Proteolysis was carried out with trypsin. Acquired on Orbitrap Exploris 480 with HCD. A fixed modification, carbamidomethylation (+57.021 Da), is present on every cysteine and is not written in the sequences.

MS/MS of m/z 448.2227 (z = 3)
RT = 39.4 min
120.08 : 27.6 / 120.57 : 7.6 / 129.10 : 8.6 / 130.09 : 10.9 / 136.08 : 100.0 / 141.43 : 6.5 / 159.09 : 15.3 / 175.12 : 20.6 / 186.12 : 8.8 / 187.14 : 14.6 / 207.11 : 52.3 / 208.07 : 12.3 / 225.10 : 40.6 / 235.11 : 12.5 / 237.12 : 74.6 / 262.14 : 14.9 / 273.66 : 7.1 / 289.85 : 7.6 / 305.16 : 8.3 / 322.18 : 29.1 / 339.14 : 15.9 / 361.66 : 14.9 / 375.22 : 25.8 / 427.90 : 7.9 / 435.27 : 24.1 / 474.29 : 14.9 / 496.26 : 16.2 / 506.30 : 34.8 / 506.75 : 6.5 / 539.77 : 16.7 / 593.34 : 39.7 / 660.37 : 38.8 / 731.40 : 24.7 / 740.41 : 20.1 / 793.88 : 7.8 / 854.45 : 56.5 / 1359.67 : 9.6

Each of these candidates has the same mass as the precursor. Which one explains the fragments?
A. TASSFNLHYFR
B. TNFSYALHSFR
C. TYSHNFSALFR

C
b and y ions that find a matching peak: 2 for A, 2 for B and 9 for C.

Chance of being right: 0.99
Fragment assignments: imm(Y) = 136.08; a2 = 237.12; y7 = 854.45; int(FS-CO) = 207.11; int(SH) = 225.10; y5 = 593.34; y4 = 506.30; y2 = 322.18; imm(F) = 120.08; y3 = 435.27; y1 = 175.12; y6 = 740.41; y9++ = 539.77; y8++ = 496.26; int(SHN) = 339.14; int(FS) = 235.11; y2-NH3 = 305.16